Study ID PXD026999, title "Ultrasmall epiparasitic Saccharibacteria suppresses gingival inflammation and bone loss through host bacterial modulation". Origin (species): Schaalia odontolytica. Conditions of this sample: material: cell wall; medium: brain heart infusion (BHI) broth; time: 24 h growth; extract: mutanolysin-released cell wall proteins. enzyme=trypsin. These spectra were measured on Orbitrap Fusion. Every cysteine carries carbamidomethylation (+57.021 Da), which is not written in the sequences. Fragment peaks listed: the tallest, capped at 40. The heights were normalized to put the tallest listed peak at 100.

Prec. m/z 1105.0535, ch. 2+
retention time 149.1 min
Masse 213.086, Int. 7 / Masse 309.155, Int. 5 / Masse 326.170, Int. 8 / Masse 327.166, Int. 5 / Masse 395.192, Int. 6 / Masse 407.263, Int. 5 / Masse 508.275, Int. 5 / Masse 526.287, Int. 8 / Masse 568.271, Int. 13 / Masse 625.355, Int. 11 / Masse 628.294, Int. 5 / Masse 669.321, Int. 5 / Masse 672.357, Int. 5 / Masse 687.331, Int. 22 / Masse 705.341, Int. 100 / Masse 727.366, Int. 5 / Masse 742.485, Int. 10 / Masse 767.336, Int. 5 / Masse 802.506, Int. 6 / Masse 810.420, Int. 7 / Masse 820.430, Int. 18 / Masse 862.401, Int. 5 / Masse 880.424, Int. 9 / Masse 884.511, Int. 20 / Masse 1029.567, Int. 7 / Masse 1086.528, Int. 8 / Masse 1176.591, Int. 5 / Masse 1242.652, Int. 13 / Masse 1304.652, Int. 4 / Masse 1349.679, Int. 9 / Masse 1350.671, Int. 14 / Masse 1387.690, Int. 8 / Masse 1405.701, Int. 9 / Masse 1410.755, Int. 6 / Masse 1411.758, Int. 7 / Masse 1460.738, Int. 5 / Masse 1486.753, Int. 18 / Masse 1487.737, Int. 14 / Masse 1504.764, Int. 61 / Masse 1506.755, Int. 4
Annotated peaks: b2 at 213.086, b3 at 326.170, internal PAGT at 327.166, b4-H2O at 395.192, b5-H2O at 508.275, b5 at 526.287, b6 at 625.355, y8-H2O at 687.331, y8 at 705.341, b11 at 1176.591, b12 at 1304.652, b13-H2O at 1387.690, b13 at 1405.701, b14-H2O at 1486.753, b14-NH3 at 1487.737, b14 at 1504.764
Peptide call: PDISLVIDGHEQTVPAGTTGTT, fairly high, 90%
Mods: none; Elemental formula: C94H153N25O36; Theoretical neutral mass: 2208.0910 Da; Precursor error: +0.7 ppm; Explained intensity: 60%; Bonds covered: 8 of 21; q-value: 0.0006; Protein: Threonine--tRNA ligase (thrS, A0A0V8RQW8); Residues the ladder does not order: P1-D2, S4-L5, I7-E11, P15-T22